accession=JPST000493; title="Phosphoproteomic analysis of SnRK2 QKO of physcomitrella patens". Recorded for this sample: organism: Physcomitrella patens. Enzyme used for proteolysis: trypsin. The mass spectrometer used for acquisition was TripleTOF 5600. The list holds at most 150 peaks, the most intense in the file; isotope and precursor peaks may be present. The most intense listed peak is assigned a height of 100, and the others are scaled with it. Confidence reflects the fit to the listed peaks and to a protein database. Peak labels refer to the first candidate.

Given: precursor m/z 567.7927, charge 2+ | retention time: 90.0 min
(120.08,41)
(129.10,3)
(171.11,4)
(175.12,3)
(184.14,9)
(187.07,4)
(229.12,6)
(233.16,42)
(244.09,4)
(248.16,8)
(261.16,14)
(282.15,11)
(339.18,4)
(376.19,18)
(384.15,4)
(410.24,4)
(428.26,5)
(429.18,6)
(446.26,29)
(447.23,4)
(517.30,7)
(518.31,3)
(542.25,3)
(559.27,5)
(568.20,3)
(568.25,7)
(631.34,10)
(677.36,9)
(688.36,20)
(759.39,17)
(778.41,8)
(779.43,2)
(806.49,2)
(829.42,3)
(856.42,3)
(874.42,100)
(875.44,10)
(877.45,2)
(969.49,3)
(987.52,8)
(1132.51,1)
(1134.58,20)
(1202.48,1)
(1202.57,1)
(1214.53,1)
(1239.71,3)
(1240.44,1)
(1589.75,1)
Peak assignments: 248.16 = y_2; 446.26 = y_4; 517.30 = y_5; 631.34 = y_6; 688.36 = y_7; 759.39 = y_8; 874.42 = y_9; 987.52 = y_10; 261.16 = b_2; 376.19 = b_3; 447.23 = b_4; 129.10 = y_1-18; 428.26 = y_4-18; 856.42 = y_9-18; 969.49 = y_10-18; 233.16 = a_2; 559.27 = precursor-17(2+); 1134.58 = precursor; 229.12 = internal-LD; 120.08 = imm F
First choice: FLDAGNAPTTK
Chance of being right: 99%
Chemical formula: C50H79N13O17
Error: -0.7 ppm
Matched intensity: 76%
Backbone bonds with an ion: 8 of 10